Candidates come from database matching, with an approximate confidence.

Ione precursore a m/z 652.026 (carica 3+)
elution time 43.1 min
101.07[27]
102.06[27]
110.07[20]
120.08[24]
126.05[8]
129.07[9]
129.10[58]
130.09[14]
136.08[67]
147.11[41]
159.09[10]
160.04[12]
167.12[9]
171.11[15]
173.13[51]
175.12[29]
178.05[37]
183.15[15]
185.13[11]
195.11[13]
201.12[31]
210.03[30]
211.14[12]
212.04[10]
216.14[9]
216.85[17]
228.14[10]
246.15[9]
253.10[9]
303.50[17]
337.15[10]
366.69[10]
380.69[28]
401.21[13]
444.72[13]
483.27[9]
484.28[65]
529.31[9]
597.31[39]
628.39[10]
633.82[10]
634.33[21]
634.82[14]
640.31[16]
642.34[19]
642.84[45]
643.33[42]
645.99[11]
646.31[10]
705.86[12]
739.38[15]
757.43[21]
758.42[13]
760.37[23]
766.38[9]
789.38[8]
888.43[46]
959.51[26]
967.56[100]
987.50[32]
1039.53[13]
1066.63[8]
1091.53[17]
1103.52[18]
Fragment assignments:
ion	m/z
y1+	175.12
y3+	401.21
y4+	529.31
y6+	757.43
y8+	967.56
y8++	484.28
y9+	1066.63
b5+	483.27
b6+	597.31
b7+	760.37
b7++	380.69
b8+	888.43
b8++	444.72
b9+	987.50
a9+	959.51
immonium Q	101.07
immonium E	102.06
immonium Y	136.08
Match: [+42.0106]-RVGGANYQVPIEVKPER - 0.65

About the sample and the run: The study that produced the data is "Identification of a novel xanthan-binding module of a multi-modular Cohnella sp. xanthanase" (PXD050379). The sample is from Cohnella sp. Experimental condition: strain: 56 VKM B-36720; genome: JAZDQE000000000; material: culture supernatant (secretome); extract: in-gel tryptic digest. The enzyme used for digestion was trypsin. Mass spectrometer: Q Exactive HF. Fragmentation method: HCD.